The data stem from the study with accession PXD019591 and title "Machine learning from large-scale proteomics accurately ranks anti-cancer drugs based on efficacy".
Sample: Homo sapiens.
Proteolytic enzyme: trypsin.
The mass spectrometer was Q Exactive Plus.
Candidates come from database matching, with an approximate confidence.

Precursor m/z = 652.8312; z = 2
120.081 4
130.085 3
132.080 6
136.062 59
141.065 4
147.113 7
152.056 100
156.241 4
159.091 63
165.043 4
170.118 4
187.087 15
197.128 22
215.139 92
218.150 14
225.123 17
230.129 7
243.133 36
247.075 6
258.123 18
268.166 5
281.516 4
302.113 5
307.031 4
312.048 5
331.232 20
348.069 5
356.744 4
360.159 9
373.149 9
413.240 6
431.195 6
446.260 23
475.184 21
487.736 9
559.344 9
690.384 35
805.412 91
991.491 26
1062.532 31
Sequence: ELAWDMLDLAK
Estimated confidence: 0.99
Modifications: none; Mass error: -0.3 ppm; Matched intensity: 69%; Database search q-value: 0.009; Precursor neutral mass: 1303.648 Da; Specificity: one end was not made by the enzyme; Order not fixed by the main ion series: E1-L2
Fragment assignments: 130.085: y1-NH3, 147.113: y1, 159.091: Imm-W, 215.139: a2, 218.150: y2, 225.123: b2-H2O, 230.129: internal AW-CO, 243.133: b2, 247.075: internal DM, 258.123: internal AW, 302.113: internal WD, 331.232: y3, 360.159: internal DML, 373.149: internal AWD, 413.240: internal LDLA, 446.260: y4, 475.184: internal DMLD, 487.736: y8-NH3++, 559.344: y5, 690.384: y6, 805.412: y7, 991.491: y8, 1062.532: y9